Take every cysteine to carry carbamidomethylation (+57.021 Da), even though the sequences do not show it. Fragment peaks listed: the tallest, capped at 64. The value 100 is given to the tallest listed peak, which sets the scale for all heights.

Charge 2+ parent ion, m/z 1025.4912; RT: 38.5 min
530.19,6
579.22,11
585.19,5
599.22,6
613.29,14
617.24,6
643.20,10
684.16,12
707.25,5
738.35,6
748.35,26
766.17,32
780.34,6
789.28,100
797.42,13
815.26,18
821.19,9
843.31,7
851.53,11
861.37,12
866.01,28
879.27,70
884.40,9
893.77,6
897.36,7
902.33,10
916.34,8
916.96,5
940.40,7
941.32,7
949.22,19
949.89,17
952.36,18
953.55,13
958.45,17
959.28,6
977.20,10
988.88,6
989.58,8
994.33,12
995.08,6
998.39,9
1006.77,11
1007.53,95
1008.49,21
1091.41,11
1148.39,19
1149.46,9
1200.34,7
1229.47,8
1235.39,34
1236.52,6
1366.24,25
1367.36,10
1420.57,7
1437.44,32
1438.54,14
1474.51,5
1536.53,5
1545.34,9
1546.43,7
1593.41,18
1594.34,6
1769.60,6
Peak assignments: 707.25 y6; 821.19 y7; 977.20 y9; 1091.41 y11; 1148.39 y12; 1235.39 y13; 1437.44 y15; 1536.53 y16; 797.42 y17++; 866.01 y18++; 916.34 y19++; 613.29 b6; 684.16 b7; 815.26 b8; 1229.47 b14; 1474.51 b16; 1769.60 b19; 949.22 b20++; 1420.57 y15-NH3; 585.19 a6; 902.33 b9 or y8-H2O; 1149.46 y12 M+1; 1236.52 y13 M+1; 1438.54 y15 M+1
Proposed sequence: AFTHGVAMSGGGGVNMASHQK(+6) - almost certain, 99%
Theoretical neutral mass: 2048.9616 Da
Precursor error: +3.0 ppm
Share of listed intensity explained: 32%

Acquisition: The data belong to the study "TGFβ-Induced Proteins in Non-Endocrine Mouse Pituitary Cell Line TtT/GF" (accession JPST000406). The biological source of the sample is Mus musculus. Experimental condition: strain: TtT/GF; material: cultured cells; silac mix: vehicle (light) and SB431542 TGFβ receptor I inhibitor (heavy); fraction: fraction 23. Enzyme: trypsin. The mass spectrometer used for acquisition was LTQ Orbitrap. MS2 resolution: low (0.5 m/z tolerance).